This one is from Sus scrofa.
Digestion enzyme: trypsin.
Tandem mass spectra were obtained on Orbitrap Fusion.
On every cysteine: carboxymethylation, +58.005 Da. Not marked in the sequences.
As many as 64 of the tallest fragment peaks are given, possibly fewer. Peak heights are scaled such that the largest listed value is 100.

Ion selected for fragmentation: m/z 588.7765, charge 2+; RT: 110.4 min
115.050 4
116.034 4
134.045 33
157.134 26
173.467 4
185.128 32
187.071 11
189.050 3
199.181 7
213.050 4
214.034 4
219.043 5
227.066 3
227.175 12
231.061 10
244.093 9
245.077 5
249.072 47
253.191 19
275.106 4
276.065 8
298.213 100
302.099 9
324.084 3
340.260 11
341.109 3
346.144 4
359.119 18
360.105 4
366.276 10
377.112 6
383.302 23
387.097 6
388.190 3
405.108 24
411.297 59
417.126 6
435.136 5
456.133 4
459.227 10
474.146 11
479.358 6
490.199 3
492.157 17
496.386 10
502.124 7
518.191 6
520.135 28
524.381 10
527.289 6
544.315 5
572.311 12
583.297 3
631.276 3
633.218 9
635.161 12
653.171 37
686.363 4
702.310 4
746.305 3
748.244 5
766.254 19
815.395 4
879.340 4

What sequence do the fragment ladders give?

Precursor: m/z 588.7765; charge: 2+; neutral mass: 1175.538 Da.

y series (read from the C-terminus; start 19.018, water plus a proton):
y1 134.045: +115.027 = D
y2 249.072: +115.027 = D
y ion 435.136: +186.064 = maybe W, or A + D, or E + G; order not shown
y ion 492.157: +57.021 = G
y ion 653.171: +161.014 = C(+58.01)
y ion 766.254: +113.083 = L/I
y ion 879.340: +113.086 = L/I
The whole peptide (MH+) lies 297.21 above the last y ion, matching residues not identified by this step

Beginning at a proton (1.007), read the b ions from the N-terminus:
b2 185.128: +184.121 = maybe A + L/I; order not shown
b3 298.213: +113.085 = L/I
b4 411.297: +113.084 = L/I
b5 524.381: +113.084 = L/I

Sequence with mass gaps: (184.121 Da)LLLCG(186.064 Da)DD. I and L are not distinguished.

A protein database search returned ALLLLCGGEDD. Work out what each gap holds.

184.121: AL, 184.121 by calculation
186.064: GE, 186.064 by calculation
Peptide mass: 1175.538 Da (calculated).

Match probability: 99%
What each peak is: 298.213 = b3 | 411.297 = b4 | 249.072 = y2 | 653.171 = y6 | 134.045 = y1 | 185.128 = b2 | 157.134 = a2 | 405.108 = internal-CGGE | 383.302 = a4 | 766.254 = y7 | 359.119 = internal-GGED | 492.157 = y5 | 227.175 = internal-LL | 635.161 = y6-H2O | 340.260 = internal-LLL | 187.071 = internal-GE | 474.146 = y5-H2O | 496.386 = a5 | 231.061 = y2-H2O | 524.381 = b5 | 302.099 = internal-GED | 244.093 = internal-GGE | 276.065 = internal-CGG | 199.181 = internal-LL-CO | 417.126 = y4-H2O | 245.077 = internal-ED | 748.244 = y7-H2O | 219.043 = internal-CG | 435.136 = y4 | 360.105 = y3-H2O | 116.034 = y1-H2O | 115.050 = internal-GG | 275.106 = internal-LC | 879.340 = y8 | 388.190 = internal-LLC | 227.066 = internal-ED-H2O